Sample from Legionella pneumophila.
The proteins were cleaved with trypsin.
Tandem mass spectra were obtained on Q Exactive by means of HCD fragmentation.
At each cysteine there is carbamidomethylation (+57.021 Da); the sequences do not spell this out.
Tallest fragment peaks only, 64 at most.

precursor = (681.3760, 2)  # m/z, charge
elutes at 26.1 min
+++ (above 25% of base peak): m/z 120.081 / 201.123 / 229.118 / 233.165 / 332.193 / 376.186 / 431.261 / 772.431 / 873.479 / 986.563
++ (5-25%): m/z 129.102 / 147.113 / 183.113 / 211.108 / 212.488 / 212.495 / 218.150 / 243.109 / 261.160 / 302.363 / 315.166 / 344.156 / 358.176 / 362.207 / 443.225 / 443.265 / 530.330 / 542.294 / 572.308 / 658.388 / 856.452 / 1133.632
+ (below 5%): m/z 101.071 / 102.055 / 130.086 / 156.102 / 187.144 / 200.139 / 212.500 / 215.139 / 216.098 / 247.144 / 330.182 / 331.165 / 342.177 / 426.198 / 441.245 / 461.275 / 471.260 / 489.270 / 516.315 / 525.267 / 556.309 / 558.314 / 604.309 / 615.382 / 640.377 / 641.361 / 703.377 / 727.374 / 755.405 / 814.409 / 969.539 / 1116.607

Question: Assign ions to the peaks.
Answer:
147.113 y1 +K
218.150 y2 +A
332.193 y3 +N
431.261 y4 +V
530.330 y5 +V
658.388 y6 +Q
772.431 y7 +N
873.479 y8 +T
986.563 y9 +I
1133.632 y10 +F
229.118 b2 +EV
376.186 b3 +F
489.270 b4 +I
129.102 y1-H2O
130.086 y1-NH3
200.139 y2-H2O
315.166 y3-NH3
641.361 y6-NH3
755.405 y7-NH3
856.452 y8-NH3
969.539 y9-NH3
1116.607 y10-NH3
558.314 y10-H2O²⁺
211.108 b2-H2O
358.176 b3-H2O
471.260 b4-H2O
572.308 b5-H2O
814.409 b7-H2O
102.055 a1
201.123 a2
461.275 a4
187.144 IT-CO internal
215.139 IT internal
216.098 TN internal
233.165 FI-CO internal
243.109 NQ internal
247.144 VF internal
261.160 FI internal
342.177 NQV internal
344.156 TNQ internal
362.207 FIT internal
441.245 NQVV internal
443.225 TNQV internal
101.071 imm(Q)
120.081 imm(F)

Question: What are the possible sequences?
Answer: EVFITNQVVNAK
Confidence in the match: confident, 99%
Next best: none in contention

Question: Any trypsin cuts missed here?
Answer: No, none.

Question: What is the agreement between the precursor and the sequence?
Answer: The deviation from the calculated m/z of 681.3748 is +1.7 ppm.